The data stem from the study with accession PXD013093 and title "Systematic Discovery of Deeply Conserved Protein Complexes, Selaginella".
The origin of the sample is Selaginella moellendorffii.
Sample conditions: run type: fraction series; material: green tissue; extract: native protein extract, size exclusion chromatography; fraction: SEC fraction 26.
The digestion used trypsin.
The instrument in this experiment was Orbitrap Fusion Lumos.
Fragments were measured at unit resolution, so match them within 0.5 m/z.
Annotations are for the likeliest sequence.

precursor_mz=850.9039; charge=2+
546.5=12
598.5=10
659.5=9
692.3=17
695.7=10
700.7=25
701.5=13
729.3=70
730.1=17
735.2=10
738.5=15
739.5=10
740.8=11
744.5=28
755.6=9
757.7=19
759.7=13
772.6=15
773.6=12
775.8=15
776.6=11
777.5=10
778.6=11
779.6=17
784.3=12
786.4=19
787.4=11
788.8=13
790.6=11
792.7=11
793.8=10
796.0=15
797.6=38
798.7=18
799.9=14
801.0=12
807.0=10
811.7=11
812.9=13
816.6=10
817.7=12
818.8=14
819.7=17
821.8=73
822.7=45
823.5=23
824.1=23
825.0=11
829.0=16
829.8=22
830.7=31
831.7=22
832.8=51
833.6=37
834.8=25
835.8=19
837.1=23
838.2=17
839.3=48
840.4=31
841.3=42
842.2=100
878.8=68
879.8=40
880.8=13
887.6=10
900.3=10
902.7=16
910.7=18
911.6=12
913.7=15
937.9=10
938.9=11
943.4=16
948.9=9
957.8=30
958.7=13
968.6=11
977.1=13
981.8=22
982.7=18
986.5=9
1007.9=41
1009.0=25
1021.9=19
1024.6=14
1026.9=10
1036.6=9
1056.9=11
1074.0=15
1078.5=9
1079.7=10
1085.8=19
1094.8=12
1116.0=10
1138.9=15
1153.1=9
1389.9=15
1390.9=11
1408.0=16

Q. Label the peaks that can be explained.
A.
y5: 659.5
y7 +QL: 900.3
y8 +G: 957.8
b7-NH3: 784.3
p-H2O^2+: 842.2
y8 13C: 958.7

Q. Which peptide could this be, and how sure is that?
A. EGDQWQGQLLHDFK
Probability: 0.99

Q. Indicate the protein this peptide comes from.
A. Uncharacterized protein (SELMODRAFT_128111, D8SYP1), residues 262 to 275; number of other genes with the same peptide: 1.

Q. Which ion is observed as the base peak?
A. The signal at m/z 842.2 is annotated p-H2O^2+: the whole peptide after loss of water.

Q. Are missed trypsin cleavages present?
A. No missed cleavages.

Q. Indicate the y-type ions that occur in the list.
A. y5, y7 and y8.